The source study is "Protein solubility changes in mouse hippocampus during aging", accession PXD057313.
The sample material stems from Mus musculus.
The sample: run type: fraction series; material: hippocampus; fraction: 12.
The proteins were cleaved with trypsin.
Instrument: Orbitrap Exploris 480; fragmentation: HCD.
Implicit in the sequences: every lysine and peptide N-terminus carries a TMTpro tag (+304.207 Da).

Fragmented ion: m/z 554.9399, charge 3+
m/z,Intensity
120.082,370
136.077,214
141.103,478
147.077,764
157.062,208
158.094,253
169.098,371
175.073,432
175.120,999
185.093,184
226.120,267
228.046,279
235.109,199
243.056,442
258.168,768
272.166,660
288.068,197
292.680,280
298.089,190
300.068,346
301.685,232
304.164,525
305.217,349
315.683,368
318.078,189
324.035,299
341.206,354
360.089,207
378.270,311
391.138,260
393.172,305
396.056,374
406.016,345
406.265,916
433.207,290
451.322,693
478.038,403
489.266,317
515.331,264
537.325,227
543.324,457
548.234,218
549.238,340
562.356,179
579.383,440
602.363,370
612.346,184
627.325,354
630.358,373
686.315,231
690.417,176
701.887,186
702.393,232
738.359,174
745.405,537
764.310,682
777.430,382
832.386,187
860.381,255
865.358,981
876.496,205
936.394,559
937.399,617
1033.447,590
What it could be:
- THSPATSEDEER, 99%
Modifications: only the fixed ones
Error: +9.7 ppm
Matched intensity: 41%
Bond coverage: 10 of 11
Source protein: SH3 and multiple ankyrin repeat domains protein 1 (Shank1, D3YZU1)
Protein positions: 2-13
Neutral mass: 1661.798 Da
Order taken from the database: S7-E8
Peaks accounted for: y1-NH3 158.094; y1 175.120; b2^2 272.166; y2 304.164; tag ion 305.217; b3^2 315.683; a1 378.270; b1 406.265; y3 433.207; a2 515.331; b2 543.324; y4 548.234; a3 602.363; b3-H2O 612.346; b3 630.358; y6 764.310; y7 865.358; y8 936.394; y8 iso1 937.399; y9 1033.447